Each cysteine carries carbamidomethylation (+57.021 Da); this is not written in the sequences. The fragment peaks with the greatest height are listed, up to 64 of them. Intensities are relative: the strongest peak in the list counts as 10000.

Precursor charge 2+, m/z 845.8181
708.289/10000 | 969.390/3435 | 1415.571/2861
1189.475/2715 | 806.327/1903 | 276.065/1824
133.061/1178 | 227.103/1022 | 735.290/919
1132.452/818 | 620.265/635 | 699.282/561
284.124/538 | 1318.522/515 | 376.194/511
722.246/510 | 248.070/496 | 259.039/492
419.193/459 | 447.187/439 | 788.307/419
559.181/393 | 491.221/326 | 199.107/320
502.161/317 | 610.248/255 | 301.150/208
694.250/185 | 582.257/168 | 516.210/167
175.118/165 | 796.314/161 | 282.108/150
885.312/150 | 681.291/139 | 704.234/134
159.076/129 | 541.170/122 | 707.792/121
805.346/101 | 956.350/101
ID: DCPEGYYADEDSNR
P(correct): 0.99
Modified residues: only the fixed ones
Formula: C68H95N19O30S
Calculated monoisotopic mass: 1689.6213 Da
Precursor mass error: +0.2 ppm
Bonds covered: 12 of 13
Order taken from the database: S12-N13
What each peak is: y1 (175.118) | int PE-CO (199.107) | int PE (227.103) | a2 (248.070) | b2 (276.065) | int PEG (284.124) | y3 (376.194) | int PEGY (447.187) | y4 (491.221) | b4 (502.161) | b5-H2O (541.170) | b5 (559.181) | int PEGYY (610.248) | y5 (620.265) | int PEGYYA (681.291) | a6 (694.250) | y12-H2O++ (699.282) | b6-H2O (704.234) | y12++ (708.289) | b6 (722.246) | y6 (735.290) | y13++ (788.307) | y7 (806.327) | b7 (885.312) | b8 (956.350) | y8 (969.390) | y9 (1132.452) | y10 (1189.475) | y11 (1318.522) | y12 (1415.571)

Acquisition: Conditions of this sample: run type: standard. Fragmentation method: HCD. The sample consists of synthetic peptides.